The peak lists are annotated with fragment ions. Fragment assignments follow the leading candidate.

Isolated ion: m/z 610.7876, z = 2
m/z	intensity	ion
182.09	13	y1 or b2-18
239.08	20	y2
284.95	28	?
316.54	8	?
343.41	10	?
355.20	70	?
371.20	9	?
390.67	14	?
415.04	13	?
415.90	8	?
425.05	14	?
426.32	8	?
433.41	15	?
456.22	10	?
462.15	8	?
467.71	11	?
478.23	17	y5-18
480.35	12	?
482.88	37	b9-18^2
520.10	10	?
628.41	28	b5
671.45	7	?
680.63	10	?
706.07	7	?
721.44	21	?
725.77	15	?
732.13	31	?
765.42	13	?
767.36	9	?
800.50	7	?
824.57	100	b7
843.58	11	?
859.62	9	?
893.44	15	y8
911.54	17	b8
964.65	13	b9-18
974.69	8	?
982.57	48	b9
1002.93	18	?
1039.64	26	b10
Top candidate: AQQHYPVSAGY (firm)
Modified residues: none
Monoisotopic mass: 1219.5622 Da
Mass error: -1.3 ppm
Share of listed intensity explained: 44%
Bond coverage: 6 of 10
Taxon: Mus musculus
Measured neutral mass: 1219.561 Da
Order taken from the database: A1-Q3, H4-Y5, P6-V7

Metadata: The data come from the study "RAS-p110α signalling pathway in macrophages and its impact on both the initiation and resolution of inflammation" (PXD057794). Sample species: Mus musculus. Experimental condition: material: culture supernatant (secretome). enzyme=trypsin. The instrument in this experiment was Q Exactive. MS2 resolution: low (0.5 m/z tolerance).